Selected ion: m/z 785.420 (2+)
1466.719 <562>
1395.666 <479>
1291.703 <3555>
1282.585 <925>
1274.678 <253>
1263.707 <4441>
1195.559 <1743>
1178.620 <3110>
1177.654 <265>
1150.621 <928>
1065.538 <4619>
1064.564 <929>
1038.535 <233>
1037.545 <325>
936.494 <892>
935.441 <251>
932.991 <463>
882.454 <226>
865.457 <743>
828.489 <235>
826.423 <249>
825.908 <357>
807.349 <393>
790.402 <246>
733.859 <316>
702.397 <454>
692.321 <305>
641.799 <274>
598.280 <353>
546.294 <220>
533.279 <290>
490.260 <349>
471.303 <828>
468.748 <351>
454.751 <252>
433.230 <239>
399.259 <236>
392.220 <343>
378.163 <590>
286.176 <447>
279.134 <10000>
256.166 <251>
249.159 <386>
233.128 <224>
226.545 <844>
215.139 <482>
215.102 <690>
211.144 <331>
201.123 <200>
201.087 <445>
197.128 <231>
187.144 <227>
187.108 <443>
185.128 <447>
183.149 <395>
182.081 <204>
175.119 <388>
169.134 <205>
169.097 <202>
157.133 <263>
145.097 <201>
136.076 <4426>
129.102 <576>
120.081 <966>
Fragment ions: 182.081 is y1, 279.134 is y2, 392.220 is y3, 702.397 is b6, 865.457 is b7, 433.230 is b7 2+, 936.494 is b8, 468.748 is b8 2+, 1065.538 is b9, 533.279 is b9 2+, 1178.620 is b10, 1291.703 is b11, 1274.678 is b11-NH3, 1037.545 is a9, 1150.621 is a10, 1263.707 is a11, 183.149 is LP-CO internal, 201.087 is AE internal, 211.144 is LP internal, 120.081 is imm. F, 136.076 is imm. Y
Possible identities:
#1 VRELGFYAELLPY [99%]
Modified residues: none
Chemical formula: C76H112N16O20
Calculated monoisotopic mass: 1568.8239 Da
Matched intensity: 67%
Cleavages seen: 7 of 12
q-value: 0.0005
Protein: GMP synthase [glutamine-hydrolyzing] (guaA, H9UA61)
Precursor neutral mass: 1568.825 Da

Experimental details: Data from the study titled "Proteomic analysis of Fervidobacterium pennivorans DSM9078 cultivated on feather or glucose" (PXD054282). The sample comes from Fervidobacterium pennivorans DSM 9078. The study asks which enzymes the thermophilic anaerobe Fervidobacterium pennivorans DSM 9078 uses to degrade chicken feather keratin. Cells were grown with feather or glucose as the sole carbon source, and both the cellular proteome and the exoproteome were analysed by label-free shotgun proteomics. Sample details: strain: DSM 9078; genome: CP003260. Enzyme used for proteolysis: trypsin. The peptides were measured on Orbitrap Exploris 480.